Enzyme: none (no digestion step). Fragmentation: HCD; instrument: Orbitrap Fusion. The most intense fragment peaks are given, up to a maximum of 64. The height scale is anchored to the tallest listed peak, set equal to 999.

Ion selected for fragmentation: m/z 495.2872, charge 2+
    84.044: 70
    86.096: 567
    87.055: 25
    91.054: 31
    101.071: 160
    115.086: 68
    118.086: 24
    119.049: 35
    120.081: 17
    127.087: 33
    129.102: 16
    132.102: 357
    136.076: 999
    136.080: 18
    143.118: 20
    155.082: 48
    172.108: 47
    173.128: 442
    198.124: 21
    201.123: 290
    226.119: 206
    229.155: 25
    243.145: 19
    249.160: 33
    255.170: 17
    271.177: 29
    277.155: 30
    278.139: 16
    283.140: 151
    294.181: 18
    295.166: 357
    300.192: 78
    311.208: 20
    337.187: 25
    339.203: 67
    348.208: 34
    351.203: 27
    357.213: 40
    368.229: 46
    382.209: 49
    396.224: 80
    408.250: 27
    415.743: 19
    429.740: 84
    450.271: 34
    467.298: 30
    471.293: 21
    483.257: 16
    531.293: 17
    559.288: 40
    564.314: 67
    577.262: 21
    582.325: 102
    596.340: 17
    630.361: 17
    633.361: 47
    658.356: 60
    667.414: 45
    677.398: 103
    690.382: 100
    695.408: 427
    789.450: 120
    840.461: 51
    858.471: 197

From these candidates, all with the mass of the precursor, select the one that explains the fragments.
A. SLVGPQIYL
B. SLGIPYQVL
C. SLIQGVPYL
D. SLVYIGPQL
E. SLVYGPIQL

SLVGPQIYL (A). Ion types: b and y; matched: 12 for A, 4 for B, 6 for C, 8 for D and 6 for E.

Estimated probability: 0.99
Fragment matches:
132.102  y1
295.166  y2
408.250  y3
633.361  y5
690.382  y6
789.450  y7
201.123  b2
300.192  b3
357.213  b4
582.325  b6
695.408  b7
858.471  b8
277.155  y2-18
339.203  b4-18
564.314  b6-18
677.398  b7-18
840.461  b8-18
173.128  a2
667.414  a7
127.087  internal-GP-28
155.082  internal-GP
198.124  internal-PQ-28
226.119  internal-PQ
283.140  internal-GPQ
382.209  internal-VGPQ
396.224  internal-GPQI
84.044  Imm-Q-17
86.096  Imm-L/I
101.071  Imm-Q
136.076  Imm-Y